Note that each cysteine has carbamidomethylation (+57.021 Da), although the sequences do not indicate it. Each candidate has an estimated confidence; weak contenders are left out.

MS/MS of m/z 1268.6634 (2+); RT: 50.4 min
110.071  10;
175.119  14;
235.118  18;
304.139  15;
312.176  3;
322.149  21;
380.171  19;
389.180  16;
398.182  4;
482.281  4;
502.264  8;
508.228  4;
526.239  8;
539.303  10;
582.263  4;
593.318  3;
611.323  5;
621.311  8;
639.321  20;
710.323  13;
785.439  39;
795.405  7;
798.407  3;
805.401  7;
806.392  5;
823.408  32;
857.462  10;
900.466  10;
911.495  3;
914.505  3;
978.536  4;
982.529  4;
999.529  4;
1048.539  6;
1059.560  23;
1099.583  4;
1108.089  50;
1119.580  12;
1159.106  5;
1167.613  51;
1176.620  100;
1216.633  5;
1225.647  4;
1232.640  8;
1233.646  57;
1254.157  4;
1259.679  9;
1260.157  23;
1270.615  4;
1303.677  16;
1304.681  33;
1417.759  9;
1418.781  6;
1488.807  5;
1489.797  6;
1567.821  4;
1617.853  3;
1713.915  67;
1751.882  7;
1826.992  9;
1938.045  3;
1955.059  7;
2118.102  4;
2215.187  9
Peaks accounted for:
y1 175.119
y2 312.176
y4 482.281
y5 539.303
y7 785.439
y8 900.466
y9 999.529
y11 1233.646
y12 1304.681
y13 1417.759
y14 1488.807
y16 1713.915
y16²⁺ 857.462
y17 1826.992
y18 1955.059
y19 2118.102
y19²⁺ 1059.560
y20 2215.187
y20²⁺ 1108.089
y21²⁺ 1176.620
b3 322.149
b5 582.263
b6 710.323
b7 823.408
b11 1232.640
b12 1303.677
b16 1751.882
y18-NH3 1938.045
y20-NH3²⁺ 1099.583
y21-H2O²⁺ 1167.613
b3-H2O 304.139
b7-H2O 805.401
precursor-NH3²⁺ 1260.157
int(PH) 235.118
int(PYQ) 389.180
int(HPY) 398.182
int(PYQL) 502.264
int(HPYQ) 526.239
immonium H 110.071
y14 13C 1489.797
Best match: SPHPYQLPQALAPHVDFVGGLHR, 0.99
Molecular formula: C117H174N34O30 | Theoretical neutral mass: 2535.3135 Da | Explained intensity: 83% | Cleavages seen: 17 of 22 | Precursor neutral mass: 2535.312 Da

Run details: Species of origin: Homo sapiens. Protein digestion was performed with trypsin. Tandem mass spectra were obtained by HCD.